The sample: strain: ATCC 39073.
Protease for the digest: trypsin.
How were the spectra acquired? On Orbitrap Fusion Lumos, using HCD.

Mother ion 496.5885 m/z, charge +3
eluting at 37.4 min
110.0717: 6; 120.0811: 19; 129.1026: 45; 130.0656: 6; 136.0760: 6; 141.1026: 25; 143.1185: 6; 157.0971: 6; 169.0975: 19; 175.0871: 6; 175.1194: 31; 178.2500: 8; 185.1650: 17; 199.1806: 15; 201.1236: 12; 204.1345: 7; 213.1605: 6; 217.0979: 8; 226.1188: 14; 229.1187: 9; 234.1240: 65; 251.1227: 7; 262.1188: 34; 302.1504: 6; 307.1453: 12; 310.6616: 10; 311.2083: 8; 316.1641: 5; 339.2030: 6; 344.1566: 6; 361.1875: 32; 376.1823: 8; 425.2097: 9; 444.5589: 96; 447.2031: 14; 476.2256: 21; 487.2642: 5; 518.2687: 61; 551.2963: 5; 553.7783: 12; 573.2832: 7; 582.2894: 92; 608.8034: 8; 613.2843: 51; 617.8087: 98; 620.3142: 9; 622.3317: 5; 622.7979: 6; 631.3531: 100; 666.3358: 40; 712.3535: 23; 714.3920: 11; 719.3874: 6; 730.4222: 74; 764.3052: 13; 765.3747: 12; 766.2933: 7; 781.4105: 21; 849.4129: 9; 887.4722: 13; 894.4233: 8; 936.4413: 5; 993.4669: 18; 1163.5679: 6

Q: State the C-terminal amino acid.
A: Arginine, symbol R.

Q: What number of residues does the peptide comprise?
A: A total of 14 residues.

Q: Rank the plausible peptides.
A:
- GVPAGLGSHVHWDR, 99%

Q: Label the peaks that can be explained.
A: [(175.1194, "y1"), (476.2256, "y3"), (613.2843, "y4"), (307.1453, "y4(2+)"), (712.3535, "y5"), (849.4129, "y6"), (425.2097, "y6(2+)"), (936.4413, "y7"), (993.4669, "y8"), (553.7783, "y9(2+)"), (1163.5679, "y10"), (582.2894, "y10(2+)"), (617.8087, "y11(2+)"), (666.3358, "y12(2+)"), (444.5589, "y12(3+)"), (157.0971, "b2"), (573.2832, "y10-H2O(2+)"), (608.8034, "y11-H2O(2+)"), (129.1026, "a2"), (226.1188, "int PAG"), (339.2030, "int PAGL"), (110.0717, "imm(H)")]
Likely also present: NFVLGQTGR, charge 2, m/z 496.27; its peaks: b2 262.1188, b3 361.1875, y5 518.2687, y6 631.3531, y7 730.4222